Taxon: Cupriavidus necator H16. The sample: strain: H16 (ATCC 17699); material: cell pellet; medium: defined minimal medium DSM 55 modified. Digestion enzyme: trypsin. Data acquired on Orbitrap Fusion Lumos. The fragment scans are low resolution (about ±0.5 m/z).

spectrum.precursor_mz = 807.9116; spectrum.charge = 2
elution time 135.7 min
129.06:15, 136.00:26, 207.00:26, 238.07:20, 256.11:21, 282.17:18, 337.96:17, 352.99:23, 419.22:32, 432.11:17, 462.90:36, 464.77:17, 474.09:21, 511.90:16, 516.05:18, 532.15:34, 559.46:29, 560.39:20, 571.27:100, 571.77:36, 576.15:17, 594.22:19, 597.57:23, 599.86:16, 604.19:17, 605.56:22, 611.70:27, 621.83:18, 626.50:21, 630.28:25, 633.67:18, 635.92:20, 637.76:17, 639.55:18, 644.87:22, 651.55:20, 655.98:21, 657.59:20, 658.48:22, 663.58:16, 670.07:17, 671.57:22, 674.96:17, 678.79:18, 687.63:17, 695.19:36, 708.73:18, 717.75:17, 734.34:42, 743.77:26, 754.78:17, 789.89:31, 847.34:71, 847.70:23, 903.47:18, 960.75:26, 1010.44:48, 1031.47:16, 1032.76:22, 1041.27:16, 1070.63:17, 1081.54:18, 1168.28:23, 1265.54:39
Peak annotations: y4 (474.09); y5 (571.27); y6 (734.34); y7 (847.34); y8 (1010.44); y9 (1081.54); y11 (1265.54); b5-H2O (516.05); a2 (207.00); imm(Y) (136.00)
Best hit: SFDPSAYLYPVSLR
Assignment confidence: very high, 99%
Matched intensity: 26%; Cleavages seen: 7 of 13; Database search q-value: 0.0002; From protein: Surface lipoprotein, VacJ-like (vacJ, Q0K679); Location: 168-181; Organism: Cupriavidus necator